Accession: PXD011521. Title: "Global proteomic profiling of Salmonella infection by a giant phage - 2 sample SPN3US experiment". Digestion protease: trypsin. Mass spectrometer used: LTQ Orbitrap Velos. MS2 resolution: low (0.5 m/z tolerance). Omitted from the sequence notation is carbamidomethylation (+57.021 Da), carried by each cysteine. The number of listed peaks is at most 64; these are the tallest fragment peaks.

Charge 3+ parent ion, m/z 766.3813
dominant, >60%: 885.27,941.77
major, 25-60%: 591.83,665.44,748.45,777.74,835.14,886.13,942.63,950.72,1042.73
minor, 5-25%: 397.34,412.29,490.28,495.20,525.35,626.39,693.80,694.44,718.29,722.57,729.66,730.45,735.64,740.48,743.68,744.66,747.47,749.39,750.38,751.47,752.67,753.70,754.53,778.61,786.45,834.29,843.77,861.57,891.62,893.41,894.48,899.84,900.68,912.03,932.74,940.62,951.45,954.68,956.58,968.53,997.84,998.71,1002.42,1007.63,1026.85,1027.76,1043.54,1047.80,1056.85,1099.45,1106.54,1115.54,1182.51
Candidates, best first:
1. IALVLTDLEM[+15.9949]PEM[+15.9949]DGFTLTR: 99%
Mods: oxidation on M10 and oxidation on M13
Molecular formula: C100H165N23O34S2
Monoisotopic mass: 2296.1331 Da
Explained intensity: 17%
Bond coverage: 9 of 19
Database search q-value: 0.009
Observed mass: 2296.122 Da
Stretches of unproven order: I1-V4, L8-E9, P11-E12, M13-D14, G15-F16, T17-R20
Identified fragments: y10++ 591.83, y11++ 665.44, b10 1115.54, y15++ 894.48, b9 968.53, y13++ 786.45, y4 490.28, b4 397.34, y6 694.44, y8 956.58, y10 1182.51, y14++ 843.77